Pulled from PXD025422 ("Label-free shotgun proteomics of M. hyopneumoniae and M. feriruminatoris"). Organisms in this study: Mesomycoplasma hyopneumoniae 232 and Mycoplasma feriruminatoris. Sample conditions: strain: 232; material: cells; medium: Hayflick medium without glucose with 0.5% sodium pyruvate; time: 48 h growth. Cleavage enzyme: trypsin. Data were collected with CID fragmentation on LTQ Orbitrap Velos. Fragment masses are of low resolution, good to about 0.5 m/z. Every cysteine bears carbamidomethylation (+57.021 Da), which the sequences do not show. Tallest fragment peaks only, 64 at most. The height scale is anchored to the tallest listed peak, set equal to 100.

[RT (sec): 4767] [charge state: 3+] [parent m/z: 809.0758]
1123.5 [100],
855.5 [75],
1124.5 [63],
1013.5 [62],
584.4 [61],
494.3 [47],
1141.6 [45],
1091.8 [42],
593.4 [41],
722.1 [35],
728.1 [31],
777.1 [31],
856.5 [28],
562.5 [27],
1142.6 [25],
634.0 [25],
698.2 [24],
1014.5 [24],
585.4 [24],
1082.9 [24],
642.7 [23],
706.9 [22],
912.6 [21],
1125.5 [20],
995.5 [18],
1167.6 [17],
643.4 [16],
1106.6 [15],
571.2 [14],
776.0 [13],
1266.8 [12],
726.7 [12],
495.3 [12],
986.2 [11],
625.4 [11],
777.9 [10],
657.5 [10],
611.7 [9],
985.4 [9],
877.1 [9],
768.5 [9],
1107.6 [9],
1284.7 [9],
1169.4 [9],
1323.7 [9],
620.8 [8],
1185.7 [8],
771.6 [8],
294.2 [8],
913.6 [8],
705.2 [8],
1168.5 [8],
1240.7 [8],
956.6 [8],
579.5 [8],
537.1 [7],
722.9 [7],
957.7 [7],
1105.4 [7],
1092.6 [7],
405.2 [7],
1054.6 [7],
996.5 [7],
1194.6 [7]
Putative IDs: {"ENPNFARENLVQGTPTSLFYK": "99%"}
Mods: none; Calculated monoisotopic mass: 2424.2074 Da; Matched intensity: 56%; Bond coverage: 12 of 20; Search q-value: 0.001; Protein: Thioredoxin (trxA, Q600Q8); Position in protein: 62-82; Neutral mass: 2424.206 Da; Order not fixed by the main ion series: E1-N2, P3-N4, R7-N9, P15-T16, S17-L18, F19-K21
Fragment matches: {"b9(2+)": 537.1, "y10-H2O(2+)": 562.5, "y10(2+)": 571.2, "b10-H2O(2+) or b5-H2O": 584.4, "b10(2+)": 593.4, "y11(2+)": 620.8, "b11-H2O(2+)": 634.0, "b11(2+)": 642.7, "y5": 657.5, "b12(2+)": 706.9, "y19(3+)": 728.1, "b14-H2O(2+)": 777.1, "y7": 855.5, "y7+i": 856.5, "y15(2+)": 877.1, "y16(2+)": 912.6, "y8": 956.6, "b18(2+)": 985.4, "y17(2+)": 986.2, "y9-H2O": 995.5, "y9": 1013.5, "y9+i": 1014.5, "b9-H2O": 1054.6, "y19(2+)": 1091.8, "y10": 1141.6, "y10+i": 1142.6, "b10-H2O": 1167.6, "b10": 1185.7, "y11": 1240.7, "b11": 1284.7}